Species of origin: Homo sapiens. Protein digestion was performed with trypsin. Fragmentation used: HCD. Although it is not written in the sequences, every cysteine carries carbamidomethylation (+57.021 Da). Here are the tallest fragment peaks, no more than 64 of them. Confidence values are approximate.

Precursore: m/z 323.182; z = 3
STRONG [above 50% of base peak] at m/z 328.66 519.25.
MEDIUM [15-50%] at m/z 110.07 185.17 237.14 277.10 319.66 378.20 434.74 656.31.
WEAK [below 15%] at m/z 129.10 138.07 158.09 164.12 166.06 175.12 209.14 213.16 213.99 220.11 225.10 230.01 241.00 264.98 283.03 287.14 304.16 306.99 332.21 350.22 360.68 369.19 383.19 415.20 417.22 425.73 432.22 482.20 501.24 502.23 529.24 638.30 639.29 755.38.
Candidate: VLVHSQER
Match confidence: secure, 99%
Other contenders: none found
Modifications: none
Chemical formula: C41H70N14O13
Calculated monoisotopic mass: 966.5247 Da
Backbone bonds with an ion: 7 of 7
Order not fixed by the main ion series: none
Explained peaks: 110.07 [imm. H], 158.09 [y1-NH3], 175.12 [y1], 185.17 [a2], 209.14 [internal VH-CO], 213.16 [b2], 225.10 [internal HS], 237.14 [internal VH], 287.14 [y2-NH3], 304.16 [y2], 319.66 [y5-H2O^2+], 328.66 [y5^2+], 350.22 [internal LVH], 369.19 [y6-H2O^2+], 378.20 [y6^2+], 415.20 [y3-NH3], 425.73 [y7-H2O^2+], 432.22 [y3], 434.74 [y7^2+], 482.20 [internal HSQE], 501.24 [y4-H2O], 502.23 [y4-NH3], 519.25 [y4], 638.30 [y5-H2O], 639.29 [y5-NH3], 656.31 [y5], 755.38 [y6]